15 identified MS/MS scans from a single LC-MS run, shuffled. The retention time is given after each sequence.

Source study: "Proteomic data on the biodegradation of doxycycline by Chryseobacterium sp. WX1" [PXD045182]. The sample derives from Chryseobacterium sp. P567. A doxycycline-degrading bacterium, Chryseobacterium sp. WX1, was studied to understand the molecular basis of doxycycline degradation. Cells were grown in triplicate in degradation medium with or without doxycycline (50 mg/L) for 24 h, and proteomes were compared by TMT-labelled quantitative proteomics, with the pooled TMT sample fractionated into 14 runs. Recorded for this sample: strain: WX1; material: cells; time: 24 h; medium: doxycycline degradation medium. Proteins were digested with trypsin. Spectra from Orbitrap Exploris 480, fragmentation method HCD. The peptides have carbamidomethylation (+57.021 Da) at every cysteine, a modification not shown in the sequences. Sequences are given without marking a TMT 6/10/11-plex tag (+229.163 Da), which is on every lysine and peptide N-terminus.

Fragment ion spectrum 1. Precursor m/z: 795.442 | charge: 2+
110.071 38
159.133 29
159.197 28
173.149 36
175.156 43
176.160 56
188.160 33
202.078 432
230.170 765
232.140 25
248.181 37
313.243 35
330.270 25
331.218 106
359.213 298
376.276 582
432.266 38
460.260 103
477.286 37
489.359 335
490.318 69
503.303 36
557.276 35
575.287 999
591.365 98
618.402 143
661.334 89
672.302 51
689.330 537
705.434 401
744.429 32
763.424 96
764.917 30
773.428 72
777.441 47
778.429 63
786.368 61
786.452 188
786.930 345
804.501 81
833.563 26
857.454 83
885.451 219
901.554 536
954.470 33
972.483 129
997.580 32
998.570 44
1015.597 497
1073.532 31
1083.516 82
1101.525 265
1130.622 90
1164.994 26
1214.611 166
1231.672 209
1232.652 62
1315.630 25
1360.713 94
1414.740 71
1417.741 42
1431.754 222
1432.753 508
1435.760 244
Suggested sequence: ETDNPVSEIK [very high]
Marked peaks: 230.170 = whole tag, 331.218 = a1, 359.213 = b1, 376.276 = y1, 432.266 = a2, 460.260 = b2, 489.359 = y2, 557.276 = b3-H2O, 575.287 = b3, 618.402 = y3, 661.334 = a4, 672.302 = b4-NH3, 689.330 = b4, 705.434 = y4, 786.930 = parent-NH3^2, 804.501 = y5, 857.454 = a6, 885.451 = b6, 901.554 = y6, 954.470 = b7-H2O, 972.483 = b7, 997.580 = y7-H2O, 998.570 = y7-NH3, 1015.597 = y7, 1073.532 = a8, 1083.516 = b8-H2O, 1101.525 = b8, 1130.622 = y8, 1214.611 = b9, 1231.672 = y9
RT (min): 25.8

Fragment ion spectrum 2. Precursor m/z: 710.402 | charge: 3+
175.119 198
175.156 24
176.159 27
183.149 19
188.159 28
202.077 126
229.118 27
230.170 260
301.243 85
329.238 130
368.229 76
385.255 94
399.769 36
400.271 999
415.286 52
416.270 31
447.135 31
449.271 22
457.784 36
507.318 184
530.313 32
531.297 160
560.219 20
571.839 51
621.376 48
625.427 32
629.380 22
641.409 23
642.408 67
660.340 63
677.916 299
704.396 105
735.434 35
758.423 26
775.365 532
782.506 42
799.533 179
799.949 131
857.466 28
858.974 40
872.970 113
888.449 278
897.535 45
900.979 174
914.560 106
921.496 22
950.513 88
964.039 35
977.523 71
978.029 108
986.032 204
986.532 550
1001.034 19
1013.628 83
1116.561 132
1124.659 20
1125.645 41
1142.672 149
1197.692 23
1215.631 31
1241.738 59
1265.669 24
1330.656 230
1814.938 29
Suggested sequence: VSDEDLVEVDGKPIR [very high]
Marked peaks: 175.119 = y1, 229.118 = int DL, 230.170 = whole tag, 301.243 = a1, 329.238 = b1, 368.229 = y3-NH3, 385.255 = y3, 400.271 = y5^2, 415.286 = int GK, 416.270 = b2, 447.135 = int SDED, 449.271 = y6-NH3^2, 457.784 = y6^2, 507.318 = y7^2, 530.313 = int DGK, 531.297 = b3, 571.839 = y8^2, 621.376 = y9^2, 625.427 = int GKPI, 629.380 = int VDGK, 660.340 = b4, 677.916 = y10^2, 704.396 = parent-H2O^3, 735.434 = y11^2, 775.365 = b5, 782.506 = y5-NH3, 799.533 = y5, 799.949 = y12^2, 857.466 = y13^2, 872.970 = b12^2, 888.449 = b6, 897.535 = y6-NH3, 900.979 = y14^2, 914.560 = y6, 921.496 = b13^2, 1013.628 = y7, 1116.561 = b8, 1124.659 = y8-H2O, 1125.645 = y8-NH3, 1142.672 = y8, 1215.631 = b9, 1241.738 = y9, 1330.656 = b10
RT (min): 30.7

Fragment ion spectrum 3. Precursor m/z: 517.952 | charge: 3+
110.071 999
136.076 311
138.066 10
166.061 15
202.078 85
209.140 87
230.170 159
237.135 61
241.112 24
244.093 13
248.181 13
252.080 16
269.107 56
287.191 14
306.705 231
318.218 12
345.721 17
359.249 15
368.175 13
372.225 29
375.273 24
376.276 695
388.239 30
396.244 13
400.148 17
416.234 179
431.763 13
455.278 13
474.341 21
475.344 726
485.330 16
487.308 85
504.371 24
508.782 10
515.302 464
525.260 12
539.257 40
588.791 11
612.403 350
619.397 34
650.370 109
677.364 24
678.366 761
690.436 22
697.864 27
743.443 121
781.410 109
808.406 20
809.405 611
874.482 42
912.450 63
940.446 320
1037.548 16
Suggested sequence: GEVYMMHVK [very high]
Marked peaks: 110.071 = H immonium, 136.076 = Y immonium, 209.140 = int HV-CO, 230.170 = whole tag, 237.135 = int HV, 241.112 = int MH-CO, 269.107 = int MH, 287.191 = b1, 306.705 = y3^2, 359.249 = y1-NH3, 368.175 = int MHV, 372.225 = y4^2, 376.276 = y1, 388.239 = a2, 400.148 = int MMH, 416.234 = b2, 475.344 = y2, 487.308 = a3, 515.302 = b3, 539.257 = b7^2, 588.791 = b8^2, 612.403 = y3, 650.370 = a4, 678.366 = b4, 743.443 = y4, 781.410 = a5, 809.405 = b5, 874.482 = y5, 912.450 = a6, 940.446 = b6, 1037.548 = y6
RT (min): 27.0

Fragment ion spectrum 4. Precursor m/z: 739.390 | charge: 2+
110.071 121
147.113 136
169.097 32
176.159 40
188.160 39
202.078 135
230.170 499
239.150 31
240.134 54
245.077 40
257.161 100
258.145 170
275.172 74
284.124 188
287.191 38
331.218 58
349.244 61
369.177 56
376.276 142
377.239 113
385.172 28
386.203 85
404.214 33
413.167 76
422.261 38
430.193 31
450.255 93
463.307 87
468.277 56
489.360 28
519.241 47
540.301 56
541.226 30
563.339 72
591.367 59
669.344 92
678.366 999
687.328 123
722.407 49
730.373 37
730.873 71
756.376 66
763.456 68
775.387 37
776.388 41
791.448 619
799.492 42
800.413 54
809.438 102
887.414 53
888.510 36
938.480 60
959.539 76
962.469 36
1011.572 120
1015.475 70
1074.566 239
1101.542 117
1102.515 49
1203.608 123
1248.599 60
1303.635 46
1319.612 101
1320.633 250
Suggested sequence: FYESMQSK [very high]
Marked peaks: 230.170 = whole tag, 349.244 = a1, 376.276 = y1, 377.239 = b1, 463.307 = y2, 540.301 = b2, 591.367 = y3, 669.344 = b3, 722.407 = y4, 730.873 = parent-NH3^2, 756.376 = b4, 809.438 = y5, 887.414 = b5, 938.480 = y6, 1015.475 = b6, 1101.542 = y7, 1102.515 = b7
RT (min): 27.6

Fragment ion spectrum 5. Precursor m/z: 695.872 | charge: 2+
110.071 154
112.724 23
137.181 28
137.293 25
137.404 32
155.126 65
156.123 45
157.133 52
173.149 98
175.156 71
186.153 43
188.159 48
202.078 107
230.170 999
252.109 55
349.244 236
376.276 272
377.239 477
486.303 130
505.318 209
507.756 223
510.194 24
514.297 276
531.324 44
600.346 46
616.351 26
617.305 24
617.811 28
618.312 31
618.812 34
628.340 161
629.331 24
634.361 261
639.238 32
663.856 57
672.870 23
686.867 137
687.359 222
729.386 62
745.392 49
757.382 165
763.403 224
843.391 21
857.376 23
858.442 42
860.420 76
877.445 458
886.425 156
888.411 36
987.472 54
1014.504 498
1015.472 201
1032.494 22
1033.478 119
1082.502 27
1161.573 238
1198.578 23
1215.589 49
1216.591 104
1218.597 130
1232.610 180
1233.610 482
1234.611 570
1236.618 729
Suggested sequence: FHNEEEK [very high]
Marked peaks: 110.071 = H immonium, 230.170 = whole tag, 252.109 = int HN, 349.244 = a1, 376.276 = y1, 377.239 = b1, 486.303 = a2, 505.318 = y2, 507.756 = y6^2, 510.194 = int HNEE, 514.297 = b2, 600.346 = a3, 616.351 = y3-H2O, 628.340 = b3, 634.361 = y3, 686.867 = parent-H2O^2, 687.359 = parent-NH3^2, 729.386 = a4, 745.392 = y4-H2O, 757.382 = b4, 763.403 = y4, 860.420 = y5-NH3, 877.445 = y5, 886.425 = b5, 987.472 = a6, 1014.504 = y6, 1015.472 = b6
RT (min): 14.5

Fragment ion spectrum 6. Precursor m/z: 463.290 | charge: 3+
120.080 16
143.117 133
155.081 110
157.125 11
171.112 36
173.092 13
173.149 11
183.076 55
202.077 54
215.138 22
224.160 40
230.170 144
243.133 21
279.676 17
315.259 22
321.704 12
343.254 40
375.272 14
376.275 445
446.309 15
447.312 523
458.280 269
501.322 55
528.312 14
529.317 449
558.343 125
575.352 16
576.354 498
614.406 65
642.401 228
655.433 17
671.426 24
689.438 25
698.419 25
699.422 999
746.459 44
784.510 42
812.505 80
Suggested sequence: LDALGIEAK [very high]
Marked peaks: 143.117 = int LG-CO, 171.112 = int LG, 215.138 = int IE-CO, 224.160 = y2^2, 230.170 = whole tag, 243.133 = int IE, 279.676 = y3-H2O^2, 315.259 = a1, 343.254 = b1, 376.275 = y1, 447.312 = y2, 458.280 = b2, 501.322 = a3, 529.317 = b3, 558.343 = y3-H2O, 576.354 = y3, 614.406 = a4, 642.401 = b4, 671.426 = y4-H2O, 689.438 = y4, 699.422 = b5, 746.459 = y5, 784.510 = a6, 812.505 = b6
RT (min): 35.5

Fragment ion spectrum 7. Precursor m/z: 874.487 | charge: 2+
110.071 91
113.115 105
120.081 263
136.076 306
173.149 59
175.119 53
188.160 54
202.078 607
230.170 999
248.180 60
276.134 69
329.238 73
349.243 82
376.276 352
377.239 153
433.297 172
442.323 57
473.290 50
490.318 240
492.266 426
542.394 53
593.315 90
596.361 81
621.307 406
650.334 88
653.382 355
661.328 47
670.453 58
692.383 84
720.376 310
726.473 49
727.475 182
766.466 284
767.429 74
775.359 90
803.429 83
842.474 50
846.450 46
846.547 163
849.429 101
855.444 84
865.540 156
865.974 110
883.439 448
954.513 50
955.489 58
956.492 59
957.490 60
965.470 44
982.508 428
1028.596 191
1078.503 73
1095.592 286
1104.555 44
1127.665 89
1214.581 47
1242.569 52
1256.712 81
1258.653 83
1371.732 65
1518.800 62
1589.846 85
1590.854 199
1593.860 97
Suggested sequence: FDEVYVIYNK [very high]
Marked peaks: 120.081 = F immonium, 136.076 = Y immonium, 230.170 = whole tag, 349.243 = a1, 376.276 = y1, 377.239 = b1, 473.290 = y2-NH3, 490.318 = y2, 492.266 = b2, 593.315 = a3, 621.307 = b3, 653.382 = y3, 692.383 = a4, 720.376 = b4, 766.466 = y4, 855.444 = a5, 865.540 = y5, 865.974 = parent-NH3^2, 883.439 = b5, 954.513 = a6, 982.508 = b6, 1028.596 = y6, 1095.592 = b7, 1127.665 = y7, 1256.712 = y8, 1258.653 = b8, 1371.732 = y9
RT (min): 38.8

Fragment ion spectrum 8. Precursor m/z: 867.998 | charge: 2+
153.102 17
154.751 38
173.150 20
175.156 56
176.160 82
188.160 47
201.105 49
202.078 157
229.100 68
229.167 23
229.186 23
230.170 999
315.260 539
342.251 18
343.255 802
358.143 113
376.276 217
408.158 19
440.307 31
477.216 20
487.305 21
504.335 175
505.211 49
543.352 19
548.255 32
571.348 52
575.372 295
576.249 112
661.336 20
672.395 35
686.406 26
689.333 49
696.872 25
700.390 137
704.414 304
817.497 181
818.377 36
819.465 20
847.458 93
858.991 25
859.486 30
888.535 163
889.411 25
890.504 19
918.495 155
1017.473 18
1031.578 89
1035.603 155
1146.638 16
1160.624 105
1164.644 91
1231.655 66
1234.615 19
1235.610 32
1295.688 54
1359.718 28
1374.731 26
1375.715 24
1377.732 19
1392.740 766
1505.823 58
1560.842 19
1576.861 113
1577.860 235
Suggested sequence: LPMEFAIEAQK [very high]
Marked peaks: 201.105 = int PM-CO, 229.100 = int PM, 230.170 = whole tag, 315.260 = a1, 343.255 = b1, 358.143 = int PME, 376.276 = y1, 408.158 = int MEF, 440.307 = b2, 487.305 = y2-NH3, 504.335 = y2, 505.211 = int PMEF, 543.352 = a3, 571.348 = b3, 575.372 = y3, 576.249 = int PMEFA, 672.395 = a4, 686.406 = y4-H2O, 689.333 = int PMEFAI, 696.872 = y10^2, 700.390 = b4, 704.414 = y4, 817.497 = y5, 819.465 = a5, 847.458 = b5, 858.991 = parent-H2O^2, 859.486 = parent-NH3^2, 888.535 = y6, 890.504 = a6, 918.495 = b6, 1031.578 = b7, 1035.603 = y7, 1146.638 = y8-H2O, 1160.624 = b8, 1164.644 = y8, 1231.655 = b9, 1295.688 = y9, 1359.718 = b10, 1374.731 = y10-H2O, 1375.715 = y10-NH3, 1392.740 = y10
RT (min): 40.9

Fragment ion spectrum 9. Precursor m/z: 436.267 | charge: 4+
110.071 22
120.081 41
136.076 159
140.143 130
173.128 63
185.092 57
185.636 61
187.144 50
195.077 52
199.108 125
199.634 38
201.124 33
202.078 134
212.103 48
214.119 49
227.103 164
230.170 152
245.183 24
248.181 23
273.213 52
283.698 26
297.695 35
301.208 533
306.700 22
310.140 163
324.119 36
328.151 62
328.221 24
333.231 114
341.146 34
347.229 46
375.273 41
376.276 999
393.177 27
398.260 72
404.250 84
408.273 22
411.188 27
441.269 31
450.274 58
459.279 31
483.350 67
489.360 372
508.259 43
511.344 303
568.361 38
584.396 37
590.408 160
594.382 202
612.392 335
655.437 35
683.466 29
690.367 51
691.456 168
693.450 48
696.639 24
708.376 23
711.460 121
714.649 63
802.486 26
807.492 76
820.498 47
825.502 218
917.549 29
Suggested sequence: APLTVNPETTIK [very high]
Marked peaks: 173.128 = int TV-CO, 199.108 = int PE-CO, 201.124 = int TV, 212.103 = int NP, 214.119 = int VN, 227.103 = int PE, 230.170 = whole tag, 245.183 = y2^2, 273.213 = a1, 301.208 = b1, 310.140 = int PET-H2O, 328.151 = int PET, 341.146 = int NPE, 376.276 = y1, 398.260 = b2, 450.274 = y6-H2O^2, 459.279 = y6^2, 483.350 = a3, 489.360 = y2, 511.344 = b3, 584.396 = a4, 590.408 = y3, 594.382 = b4-H2O, 612.392 = b4, 683.466 = a5, 691.456 = y4, 693.450 = b5-H2O, 711.460 = b5, 802.486 = y5-H2O, 807.492 = b6-H2O, 820.498 = y5, 825.502 = b6, 917.549 = y6
RT (min): 32.4

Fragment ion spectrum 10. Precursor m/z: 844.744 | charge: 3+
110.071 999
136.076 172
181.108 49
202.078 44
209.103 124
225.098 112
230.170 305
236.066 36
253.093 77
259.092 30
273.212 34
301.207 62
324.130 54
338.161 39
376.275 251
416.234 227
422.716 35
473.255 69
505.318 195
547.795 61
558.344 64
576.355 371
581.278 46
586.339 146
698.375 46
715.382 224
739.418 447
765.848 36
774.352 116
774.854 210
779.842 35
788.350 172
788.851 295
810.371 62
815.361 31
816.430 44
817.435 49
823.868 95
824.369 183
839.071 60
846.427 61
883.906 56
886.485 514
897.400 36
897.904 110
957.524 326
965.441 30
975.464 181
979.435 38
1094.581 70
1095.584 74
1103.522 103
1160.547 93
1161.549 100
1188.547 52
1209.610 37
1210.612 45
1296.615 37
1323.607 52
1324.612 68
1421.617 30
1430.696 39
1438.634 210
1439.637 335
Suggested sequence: ADGIEEMQGYDHAFYAEK [very high]
Marked peaks: 110.071 = H immonium, 136.076 = Y immonium, 181.108 = int HA-CO, 209.103 = int HA, 225.098 = int DH-CO, 230.170 = whole tag, 253.093 = int DH, 259.092 = int EE, 273.212 = a1, 301.207 = b1, 324.130 = int DHA, 376.275 = y1, 416.234 = b2, 473.255 = b3, 505.318 = y2, 547.795 = y7^2, 558.344 = y3-H2O, 576.355 = y3, 586.339 = b4, 715.382 = b5, 739.418 = y4, 779.842 = b12-NH3^2, 788.350 = b12^2, 788.851 = b12^2+i, 815.361 = b13-NH3^2, 823.868 = b13^2, 824.369 = b13^2+i, 839.071 = parent-NH3^3, 886.485 = y5, 897.400 = b14^2, 957.524 = y6, 975.464 = b7, 1094.581 = y7, 1095.584 = y7+i, 1103.522 = b8, 1160.547 = b9, 1161.549 = b9+i, 1209.610 = y8, 1210.612 = y8+i, 1323.607 = b10, 1324.612 = b10+i, 1421.617 = b11-NH3, 1438.634 = b11, 1439.637 = b11+i
RT (min): 33.1

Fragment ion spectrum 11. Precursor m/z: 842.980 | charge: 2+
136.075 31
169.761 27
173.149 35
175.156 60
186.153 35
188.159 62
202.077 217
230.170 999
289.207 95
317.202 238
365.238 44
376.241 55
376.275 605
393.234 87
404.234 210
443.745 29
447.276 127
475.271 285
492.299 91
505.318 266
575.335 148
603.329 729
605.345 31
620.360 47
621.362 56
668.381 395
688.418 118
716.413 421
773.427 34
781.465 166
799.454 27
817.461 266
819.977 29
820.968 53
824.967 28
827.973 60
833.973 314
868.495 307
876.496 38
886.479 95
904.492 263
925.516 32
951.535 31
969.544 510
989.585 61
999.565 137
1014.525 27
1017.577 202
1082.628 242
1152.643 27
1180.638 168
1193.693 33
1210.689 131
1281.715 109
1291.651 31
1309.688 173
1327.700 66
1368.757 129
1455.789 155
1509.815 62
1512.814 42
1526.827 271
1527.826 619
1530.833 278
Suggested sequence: SSAQITSLYEK [very high]
Marked peaks: 136.075 = Y immonium, 230.170 = whole tag, 289.207 = a1, 317.202 = b1, 376.241 = a2, 376.275 = y1, 404.234 = b2, 447.276 = a3, 475.271 = b3, 505.318 = y2, 575.335 = a4, 603.329 = b4, 668.381 = y3, 688.418 = a5, 716.413 = b5, 781.465 = y4, 799.454 = b6-H2O, 817.461 = b6, 833.973 = parent-H2O^2, 868.495 = y5, 876.496 = a7, 886.479 = b7-H2O, 904.492 = b7, 951.535 = y6-H2O, 969.544 = y6, 989.585 = a8, 999.565 = b8-H2O, 1017.577 = b8, 1082.628 = y7, 1152.643 = a9, 1180.638 = b9, 1210.689 = y8, 1281.715 = y9, 1309.688 = b10, 1368.757 = y10
RT (min): 30.0

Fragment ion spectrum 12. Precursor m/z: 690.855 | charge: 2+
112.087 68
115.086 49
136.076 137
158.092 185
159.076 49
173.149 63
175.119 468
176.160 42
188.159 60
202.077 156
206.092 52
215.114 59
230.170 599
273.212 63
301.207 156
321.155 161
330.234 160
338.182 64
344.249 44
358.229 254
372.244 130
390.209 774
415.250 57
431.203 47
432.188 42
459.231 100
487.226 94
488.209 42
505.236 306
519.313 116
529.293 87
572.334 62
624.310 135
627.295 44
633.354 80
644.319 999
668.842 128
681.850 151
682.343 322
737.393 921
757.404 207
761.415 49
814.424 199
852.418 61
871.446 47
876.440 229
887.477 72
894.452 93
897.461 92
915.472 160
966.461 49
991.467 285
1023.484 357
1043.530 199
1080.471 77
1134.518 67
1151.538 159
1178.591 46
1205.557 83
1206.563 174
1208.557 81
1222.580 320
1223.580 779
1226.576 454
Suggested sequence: QGNDIGTQYR [very high]
Marked peaks: 112.087 = R-NH3 immonium, 136.076 = Y immonium, 158.092 = y1-NH3, 159.076 = int GT, 175.119 = y1, 230.170 = whole tag, 321.155 = y2-NH3, 330.234 = a1, 338.182 = y2, 358.229 = b1, 415.250 = b2, 529.293 = b3, 624.310 = y5, 627.295 = b4-NH3, 644.319 = b4, 681.850 = parent-H2O^2, 682.343 = parent-NH3^2, 737.393 = y6, 757.404 = b5, 814.424 = b6, 852.418 = y7, 887.477 = a7, 897.461 = b7-H2O, 915.472 = b7, 966.461 = y8, 1023.484 = y9, 1043.530 = b8
RT (min): 15.0

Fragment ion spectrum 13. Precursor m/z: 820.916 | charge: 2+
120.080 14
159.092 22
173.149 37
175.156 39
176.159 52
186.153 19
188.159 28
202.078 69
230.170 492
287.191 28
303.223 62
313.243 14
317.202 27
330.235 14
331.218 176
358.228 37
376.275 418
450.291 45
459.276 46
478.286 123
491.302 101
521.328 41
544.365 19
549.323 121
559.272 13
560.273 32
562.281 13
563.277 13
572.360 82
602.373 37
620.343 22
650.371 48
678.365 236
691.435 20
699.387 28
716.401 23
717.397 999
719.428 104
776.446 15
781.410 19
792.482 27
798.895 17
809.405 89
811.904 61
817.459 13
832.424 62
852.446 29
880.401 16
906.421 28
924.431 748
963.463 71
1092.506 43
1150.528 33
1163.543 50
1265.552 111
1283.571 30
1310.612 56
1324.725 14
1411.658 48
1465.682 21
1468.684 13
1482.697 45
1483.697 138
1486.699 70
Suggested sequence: TFAEMDPEDK [very high]
Marked peaks: 120.080 = F immonium, 230.170 = whole tag, 303.223 = a1, 331.218 = b1, 376.275 = y1, 450.291 = a2, 478.286 = b2, 491.302 = y2, 521.328 = a3, 549.323 = b3, 620.343 = y3, 650.371 = a4, 678.365 = b4, 699.387 = y4-H2O, 717.397 = y4, 781.410 = a5, 809.405 = b5, 811.904 = parent-H2O^2, 832.424 = y5, 906.421 = b6-H2O, 924.431 = b6, 963.463 = y6, 1092.506 = y7, 1150.528 = b8, 1163.543 = y8, 1265.552 = b9, 1310.612 = y9
RT (min): 29.4

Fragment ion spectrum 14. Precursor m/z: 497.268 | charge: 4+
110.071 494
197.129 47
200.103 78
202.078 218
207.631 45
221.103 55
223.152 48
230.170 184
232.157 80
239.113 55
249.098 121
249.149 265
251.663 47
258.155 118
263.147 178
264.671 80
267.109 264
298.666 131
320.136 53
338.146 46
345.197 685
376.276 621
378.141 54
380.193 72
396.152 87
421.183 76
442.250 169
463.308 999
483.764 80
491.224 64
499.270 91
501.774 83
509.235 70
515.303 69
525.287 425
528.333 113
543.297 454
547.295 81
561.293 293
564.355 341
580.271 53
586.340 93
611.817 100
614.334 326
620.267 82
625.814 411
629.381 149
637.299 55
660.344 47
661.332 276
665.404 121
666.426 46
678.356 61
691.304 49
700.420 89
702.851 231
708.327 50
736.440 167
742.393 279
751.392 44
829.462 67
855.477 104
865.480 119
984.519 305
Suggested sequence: DPTAQLEHEATTSK [very high]
Marked peaks: 110.071 = H immonium, 200.103 = int AQ, 223.152 = y2-H2O^2, 230.170 = whole tag, 232.157 = y2^2, 239.113 = int EH-CO, 249.098 = int EH-H2O, 267.109 = int EH, 320.136 = int HEA-H2O, 338.146 = int HEA, 345.197 = b1, 376.276 = y1, 378.141 = int EHE-H2O, 380.193 = int LEH, 396.152 = int EHE, 442.250 = b2, 463.308 = y2, 501.774 = y7^2, 509.235 = int LEHE, 515.303 = a3, 525.287 = b3-H2O, 543.297 = b3, 561.293 = b8^2, 564.355 = y3, 586.340 = a4, 614.334 = b4, 625.814 = b9^2, 661.332 = b10^2, 665.404 = y4, 678.356 = y10-NH3^2, 702.851 = b11-H2O^2, 736.440 = y5, 742.393 = b5, 855.477 = b6, 865.480 = y6, 984.519 = b7
RT (min): 24.6

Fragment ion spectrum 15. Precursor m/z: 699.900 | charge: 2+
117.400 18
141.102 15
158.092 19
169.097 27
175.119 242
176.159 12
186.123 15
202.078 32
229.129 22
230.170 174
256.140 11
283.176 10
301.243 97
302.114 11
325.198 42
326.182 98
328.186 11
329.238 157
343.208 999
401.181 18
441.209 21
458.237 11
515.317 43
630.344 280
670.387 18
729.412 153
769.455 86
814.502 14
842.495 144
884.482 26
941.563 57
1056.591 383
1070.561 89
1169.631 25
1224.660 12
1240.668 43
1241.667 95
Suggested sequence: VWDVLVDPAR [very high]
Marked peaks: 141.102 = int PA-CO, 158.092 = y1-NH3, 169.097 = int PA, 175.119 = y1, 229.129 = y2-NH3, 230.170 = whole tag, 301.243 = a1, 302.114 = int WD, 325.198 = y3-H2O, 326.182 = y3-NH3, 328.186 = int DVL, 329.238 = b1, 343.208 = y3, 401.181 = int WDV, 441.209 = y4-NH3, 458.237 = y4, 515.317 = b2, 630.344 = b3, 670.387 = y6, 729.412 = b4, 769.455 = y7, 814.502 = a5, 842.495 = b5, 884.482 = y8, 941.563 = b6, 1056.591 = b7, 1070.561 = y9
RT (min): 40.4